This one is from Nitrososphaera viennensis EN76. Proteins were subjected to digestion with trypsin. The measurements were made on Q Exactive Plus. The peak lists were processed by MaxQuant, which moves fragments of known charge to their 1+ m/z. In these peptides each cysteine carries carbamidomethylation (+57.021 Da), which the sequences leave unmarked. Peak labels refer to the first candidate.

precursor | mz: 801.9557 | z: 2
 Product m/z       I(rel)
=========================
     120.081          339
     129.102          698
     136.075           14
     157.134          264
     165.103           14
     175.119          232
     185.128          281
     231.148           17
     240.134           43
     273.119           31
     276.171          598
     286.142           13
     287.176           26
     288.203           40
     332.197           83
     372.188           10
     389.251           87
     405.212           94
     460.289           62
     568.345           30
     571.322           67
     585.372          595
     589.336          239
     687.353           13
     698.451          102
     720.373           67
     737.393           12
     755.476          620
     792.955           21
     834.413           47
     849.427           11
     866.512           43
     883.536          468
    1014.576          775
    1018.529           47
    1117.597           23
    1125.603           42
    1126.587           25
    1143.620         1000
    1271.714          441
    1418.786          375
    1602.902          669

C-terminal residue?
Arginine (R)

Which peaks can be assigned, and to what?
y(1)+ +R at 175.119; y(2)+ +I at 288.203; y(3)+ +T at 389.251; y(5)+ +PV at 585.372; y(6)+ +L at 698.451; y(7)+ +G at 755.476; y(8)+ +Q at 883.536; y(9)+ +M at 1014.576; y(10)+ +E at 1143.620; y(11)+ +K at 1271.714; y(12)+ +F at 1418.786; b(2)+ +AI at 185.128; b(3)+ +F at 332.197; b(4)+ +K at 460.289; b(5)+ +E at 589.336; b(6)+ +M at 720.373; b(9)+ +QGL at 1018.529; y(5)-NH3+ at 568.345; y(8)-NH3+ at 866.512; y(10)-H2O+ at 1125.603; y(10)-NH3+ at 1126.587; b(5)-H2O+ at 571.322; a(2)+ at 157.134; parent-H2O++ at 792.955; parent+ at 1602.902; internal-FK at 276.171; internal-FKE at 405.212; immonium F at 120.081

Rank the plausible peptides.
AIFKEMQGLPVTIR - 0.99

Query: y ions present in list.
y1, y2, y3, y5, y6, y7, y8, y9, y10, y11 and y12.